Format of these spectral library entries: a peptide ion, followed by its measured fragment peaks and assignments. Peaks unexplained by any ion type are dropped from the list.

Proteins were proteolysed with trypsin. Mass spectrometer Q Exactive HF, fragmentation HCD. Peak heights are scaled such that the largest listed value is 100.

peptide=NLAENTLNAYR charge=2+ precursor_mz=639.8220
102.055 : 5 "Imm-E"
136.075 : 11 "Imm-Y"
157.133 : 5 "LA-CO internal"
173.092 : 4 "AE-CO internal"
175.119 : 18 "y1"
185.128 : 6 "LA internal"
186.088 : 3 "NA internal"
200.139 : 100 "a2"
201.086 : 6 "AE internal"
211.108 : 9 "b2-NH3"
228.134 : 50 "b2"
281.161 : 4 "b3-H2O"
282.144 : 10 "b3-NH3"
299.171 : 28 "b3"
338.182 : 6 "y2"
409.217 : 6 "y3"
506.233 : 4 "y4-NH3"
523.261 : 16 "y4"
636.346 : 16 "y5"
737.394 : 12 "y6"
834.408 : 5 "y7-NH3"
851.435 : 28 "y7"
963.459 : 7 "y8-NH3"
980.476 : 37 "y8"
1051.515 : 59 "y9"
Confidence: 0.99

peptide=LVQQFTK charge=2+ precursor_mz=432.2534
101.071 : 15 "Imm-Q"
120.081 : 23 "Imm-F"
129.102 : 33 "y1-H2O"
130.086 : 19 "y1-NH3"
147.113 : 25 "y1"
185.165 : 100 "a2"
213.159 : 13 "b2"
248.161 : 26 "y2"
341.217 : 6 "b3"
395.229 : 24 "y3"
506.262 : 11 "y4-NH3"
523.284 : 8 "y4"
633.334 : 20 "y5-H2O"
634.327 : 33 "y5-NH3"
651.345 : 24 "y5"
Confidence: 0.98

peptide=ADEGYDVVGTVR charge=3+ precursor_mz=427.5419
102.055 : 7 "Imm-E"
136.076 : 31 "Imm-Y"
158.093 : 7 "y1-NH3"
159.076 : 9 "a2"
175.119 : 34 "y1"
183.113 : 5 "TV-H2O internal"
187.071 : 18 "b2"
201.123 : 5 "TV internal"
245.077 : 7 "DE internal"
257.160 : 11 "y2-NH3"
274.187 : 6 "y2"
302.098 : 7 "DEG internal"
336.118 : 6 "GYD internal"
375.233 : 9 "y3"
414.245 : 12 "y4-H2O"
415.234 : 6 "y4-NH3"
432.256 : 100 "y4"
465.162 : 7 "DEGY internal"
513.316 : 4 "y5-H2O"
531.325 : 37 "y5"
651.226 : 9 "b6"
Confidence: 0.99

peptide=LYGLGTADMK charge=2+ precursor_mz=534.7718
129.102 : 19 "y1-H2O"
130.087 : 5 "y1-NH3"
136.076 : 100 "Imm-Y"
147.113 : 10 "y1"
159.077 : 4 "GT internal"
221.091 : 4 "YG internal"
249.159 : 65 "a2"
277.154 : 15 "b2"
278.153 : 26 "y2"
288.119 : 3 "TAD internal"
329.180 : 3 "GLGT internal"
334.176 : 15 "b3"
345.140 : 9 "GTAD internal"
393.178 : 10 "y3"
464.218 : 8 "y4"
565.266 : 5 "y5"
604.273 : 4 "y6-H2O"
622.285 : 23 "y6"
735.372 : 5 "y7"
774.376 : 4 "y8-H2O"
792.390 : 41 "y8"
955.454 : 9 "y9"
Confidence: 0.99